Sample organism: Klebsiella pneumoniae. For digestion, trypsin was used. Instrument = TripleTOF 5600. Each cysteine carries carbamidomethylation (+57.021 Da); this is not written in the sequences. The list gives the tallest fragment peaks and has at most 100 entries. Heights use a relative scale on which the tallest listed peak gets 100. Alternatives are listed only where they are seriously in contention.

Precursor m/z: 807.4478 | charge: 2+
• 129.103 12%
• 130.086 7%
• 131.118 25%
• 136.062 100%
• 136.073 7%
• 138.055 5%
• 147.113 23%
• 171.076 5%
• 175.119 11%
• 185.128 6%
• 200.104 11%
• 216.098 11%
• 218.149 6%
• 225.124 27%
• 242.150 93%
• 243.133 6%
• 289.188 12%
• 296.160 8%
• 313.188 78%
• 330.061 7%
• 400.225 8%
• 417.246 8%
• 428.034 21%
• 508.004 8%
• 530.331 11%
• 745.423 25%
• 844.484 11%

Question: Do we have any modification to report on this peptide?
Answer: No.

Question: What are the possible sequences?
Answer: IQALESQVSQLQAAK
Est. probability: 0.99

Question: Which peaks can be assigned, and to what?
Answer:
- y1-H2O, 129.103
- y1-NH3, 130.086
- y1, 147.113
- int AL, 185.128
- int QA, 200.104
- int SQ, 216.098
- y2, 218.149
- b2-NH3, 225.124
- b2, 242.150
- int LE, 243.133
- y3, 289.188
- b3-NH3, 296.160
- b3, 313.188
- y4, 417.246
- y5, 530.331
- y7, 745.423
- y8, 844.484

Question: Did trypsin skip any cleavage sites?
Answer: No, none.

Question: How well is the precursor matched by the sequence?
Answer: Theory gives m/z 807.4465; the error is then +1.6 ppm.

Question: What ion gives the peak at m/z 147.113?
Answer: The peak at m/z 147.113 is assigned to y1, which represents the last residue (K), charge 1+.

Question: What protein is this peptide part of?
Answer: Periplasmic ligand-binding sensor protein (NCTC204_00418, A0A377ZH76), residues 66 to 80; it is shared, with other genes numbering 21.